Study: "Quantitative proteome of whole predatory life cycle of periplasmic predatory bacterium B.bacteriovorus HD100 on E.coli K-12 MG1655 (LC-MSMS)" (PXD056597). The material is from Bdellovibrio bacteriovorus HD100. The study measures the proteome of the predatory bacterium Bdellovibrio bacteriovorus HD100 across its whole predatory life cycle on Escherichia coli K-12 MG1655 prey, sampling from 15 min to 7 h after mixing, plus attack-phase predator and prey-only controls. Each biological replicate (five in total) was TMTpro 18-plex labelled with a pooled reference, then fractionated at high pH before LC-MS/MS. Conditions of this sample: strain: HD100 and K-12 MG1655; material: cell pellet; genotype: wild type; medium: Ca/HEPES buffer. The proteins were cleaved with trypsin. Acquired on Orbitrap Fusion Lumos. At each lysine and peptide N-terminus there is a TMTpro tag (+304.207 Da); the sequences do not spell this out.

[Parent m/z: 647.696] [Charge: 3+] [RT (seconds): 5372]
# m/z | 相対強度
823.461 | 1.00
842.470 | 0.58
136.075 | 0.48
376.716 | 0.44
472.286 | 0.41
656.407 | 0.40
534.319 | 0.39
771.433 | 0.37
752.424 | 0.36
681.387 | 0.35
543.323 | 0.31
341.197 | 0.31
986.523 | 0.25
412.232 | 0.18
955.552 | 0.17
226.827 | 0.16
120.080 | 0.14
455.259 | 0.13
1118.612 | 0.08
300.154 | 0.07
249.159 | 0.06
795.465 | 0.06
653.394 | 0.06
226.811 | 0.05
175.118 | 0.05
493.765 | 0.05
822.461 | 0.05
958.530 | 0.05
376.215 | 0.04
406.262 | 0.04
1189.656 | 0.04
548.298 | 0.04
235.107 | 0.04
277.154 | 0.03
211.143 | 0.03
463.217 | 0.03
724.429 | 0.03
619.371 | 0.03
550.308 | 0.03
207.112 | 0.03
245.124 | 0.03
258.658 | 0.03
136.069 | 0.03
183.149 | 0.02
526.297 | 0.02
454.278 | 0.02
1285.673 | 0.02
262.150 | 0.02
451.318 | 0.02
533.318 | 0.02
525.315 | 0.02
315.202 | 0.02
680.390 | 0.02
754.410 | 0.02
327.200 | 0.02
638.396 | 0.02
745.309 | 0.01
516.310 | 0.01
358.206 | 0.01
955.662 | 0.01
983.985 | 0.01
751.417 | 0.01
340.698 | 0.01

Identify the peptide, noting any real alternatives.
1. TQFAAYLADLAPLSR (prob. 99%)

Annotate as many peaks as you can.
175.12 y1+, 262.15 y2+, 472.29 y4+, 543.32 y5+, 656.41 y6+, 771.43 y7+, 842.47 y8+, 955.55 y9+, 1118.61 y10+, 1189.66 y11+, 406.26 b1+, 534.32 b2+, 681.39 b3+, 752.42 b4+, 823.46 b5+, 986.52 b6+, 1285.67 b9+, 245.12 y2-NH3+, 358.21 y3-NH3+, 454.28 y4-H2O+, 455.26 y4-NH3+, 525.32 y5-H2O+, 526.30 y5-NH3+, 638.40 y6-H2O+, 754.41 y7-NH3+, 516.31 b2-H2O+, 653.39 a3+, 724.43 a4+, 795.47 a5+, 958.53 a6+, 183.15 int PL-CO, 207.11 int AY-CO, 211.14 int PL, 235.11 int AY, 249.16 int YL-CO, 277.15 int YL, 300.15 int LAD, 463.22 int YLAD, 120.08 immonium F, 136.08 immonium Y

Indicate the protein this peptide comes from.
Phosphoenolpyruvate carboxylase (ppc, Q6MQ73), residues 282 to 296.

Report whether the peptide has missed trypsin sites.
Zero missed sites.

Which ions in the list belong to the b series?
b1, b2, b3, b4, b5, b6 and b9.